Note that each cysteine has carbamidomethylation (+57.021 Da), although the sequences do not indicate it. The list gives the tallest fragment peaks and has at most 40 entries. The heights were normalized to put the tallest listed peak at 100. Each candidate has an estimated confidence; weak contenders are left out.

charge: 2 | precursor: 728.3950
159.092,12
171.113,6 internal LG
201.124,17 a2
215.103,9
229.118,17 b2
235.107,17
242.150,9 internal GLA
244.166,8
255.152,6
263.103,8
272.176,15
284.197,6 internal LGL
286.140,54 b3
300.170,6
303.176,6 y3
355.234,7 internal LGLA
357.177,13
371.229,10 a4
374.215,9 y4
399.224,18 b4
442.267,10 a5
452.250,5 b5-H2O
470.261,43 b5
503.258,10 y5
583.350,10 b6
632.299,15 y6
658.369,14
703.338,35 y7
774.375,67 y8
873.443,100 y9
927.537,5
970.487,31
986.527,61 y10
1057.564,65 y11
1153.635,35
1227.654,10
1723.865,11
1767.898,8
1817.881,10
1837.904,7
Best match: DLGLAIVAAEEAGAR
Posterior probability: 0.99
Elemental formula: C62H106N18O22; Calculated mass: 1454.7729 Da; Mass error: +1.7 ppm; Source protein: 3-hydroxyisobutyrate dehydrogenase (BJF96_g8398, A0A2J8FI88); Residues: 285-299; Protein's organism: Verticillium dahliae; Neutral mass: 1454.775 Da

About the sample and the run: The sample was taken from Verticillium dahliae JR2. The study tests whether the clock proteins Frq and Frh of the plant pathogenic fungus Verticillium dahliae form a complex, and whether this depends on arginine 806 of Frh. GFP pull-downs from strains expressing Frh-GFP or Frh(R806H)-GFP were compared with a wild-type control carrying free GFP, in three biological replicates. Conditions of this sample: strain: JR2; material: mycelium; medium: simulated xylem medium; time: 2 days; extract: GFP pull-down eluate. Digestion was done with trypsin. For these measurements the instrument was Q Exactive HF. The software merged each recognised isotope cluster into one peak at charge 1.